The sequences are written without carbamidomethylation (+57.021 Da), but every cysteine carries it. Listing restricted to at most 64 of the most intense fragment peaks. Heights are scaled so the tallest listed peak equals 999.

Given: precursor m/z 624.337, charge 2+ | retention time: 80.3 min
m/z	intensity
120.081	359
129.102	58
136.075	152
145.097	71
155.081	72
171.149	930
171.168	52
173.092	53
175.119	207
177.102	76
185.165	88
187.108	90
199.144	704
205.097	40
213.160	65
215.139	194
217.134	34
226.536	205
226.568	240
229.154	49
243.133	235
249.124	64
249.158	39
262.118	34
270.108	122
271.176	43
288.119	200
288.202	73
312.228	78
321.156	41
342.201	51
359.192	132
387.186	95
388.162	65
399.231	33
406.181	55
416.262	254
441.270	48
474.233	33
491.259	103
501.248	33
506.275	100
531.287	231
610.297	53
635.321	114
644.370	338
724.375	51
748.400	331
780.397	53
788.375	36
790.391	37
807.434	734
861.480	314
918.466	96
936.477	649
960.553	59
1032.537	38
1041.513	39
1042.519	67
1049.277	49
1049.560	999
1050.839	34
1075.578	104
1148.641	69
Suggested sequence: ATDVIIESMLR [almost certain]
Modified residues: none; Calculated monoisotopic mass: 1246.6591 Da; Bond coverage: 8 of 10; From protein: Adenylosuccinate lyase (CBS1_07500, A0ABX5QSZ3); Position in protein: 109-119; Observed mass: 1246.659 Da
Ion assignments:
a2	145.10
b2-H2O	155.08
b2	173.09
y1	175.12
b3-H2O	270.11
y2-NH3	271.18
b3	288.12
y2	288.20
a4	359.19
b4	387.19
y4	506.28
y5	635.32
y6	748.40
y7	861.48
y8	960.55
y9	1075.58

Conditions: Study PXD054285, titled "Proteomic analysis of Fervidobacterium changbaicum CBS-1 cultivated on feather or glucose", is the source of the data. The biological material was derived from Fervidobacterium changbaicum. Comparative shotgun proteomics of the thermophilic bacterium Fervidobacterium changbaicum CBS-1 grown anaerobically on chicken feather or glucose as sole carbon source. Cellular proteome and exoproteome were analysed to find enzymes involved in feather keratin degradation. Conditions of this sample: strain: CBS-1; genome: CP026721. Peptides were generated by digestion with trypsin. Measurements were performed with Orbitrap Exploris 480 as the instrument.